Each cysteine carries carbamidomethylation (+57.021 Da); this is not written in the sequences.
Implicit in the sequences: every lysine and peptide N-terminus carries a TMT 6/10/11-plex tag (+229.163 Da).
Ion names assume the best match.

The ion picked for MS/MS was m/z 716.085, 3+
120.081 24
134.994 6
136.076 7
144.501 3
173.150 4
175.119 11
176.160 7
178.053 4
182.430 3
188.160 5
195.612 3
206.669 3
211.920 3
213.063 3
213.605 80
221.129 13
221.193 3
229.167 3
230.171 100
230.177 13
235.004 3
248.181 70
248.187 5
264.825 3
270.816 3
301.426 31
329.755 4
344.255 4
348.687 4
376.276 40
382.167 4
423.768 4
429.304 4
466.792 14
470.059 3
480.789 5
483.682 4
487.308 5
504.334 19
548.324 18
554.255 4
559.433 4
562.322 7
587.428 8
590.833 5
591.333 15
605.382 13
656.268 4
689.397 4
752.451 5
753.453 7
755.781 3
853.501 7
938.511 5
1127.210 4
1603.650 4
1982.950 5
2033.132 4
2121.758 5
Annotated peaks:
  376.28 y1
  504.33 y2
  605.38 y3
  752.45 y4
  853.50 y5
  587.43 b1
  423.77 b3^2+
  480.79 b4^2+
  562.32 b5^2+
  590.83 b6^2+
  487.31 y2-17
  559.43 a1
  120.08 F immonium
  136.08 Y immonium
  230.17 cleaved tag
Likeliest peptide: KVCNYGLTFTQK [confident, 99%]
Modified residues: only the fixed ones
Cleavages seen: 10 of 11
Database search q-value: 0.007
From protein: Non-selective voltage-gated ion channel VDAC3 (Vdac3, Q60931)
Taxon: Mus musculus
Observed mass: 2145.233 Da
Termini: one end was not made by the enzyme
Order not fixed by the main ion series: V2-C3

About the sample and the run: Taxon: Mus musculus. Experimental condition: run type: fraction series; material: hippocampus; time: 12 months of age; extract: RIPA-insoluble fraction (8 M urea, 2% SDS); tmt mix: wild type and N40K transgenic; fraction: 36. Proteolysis: trypsin. MS instrument: Q Exactive HF | fragmentation: HCD.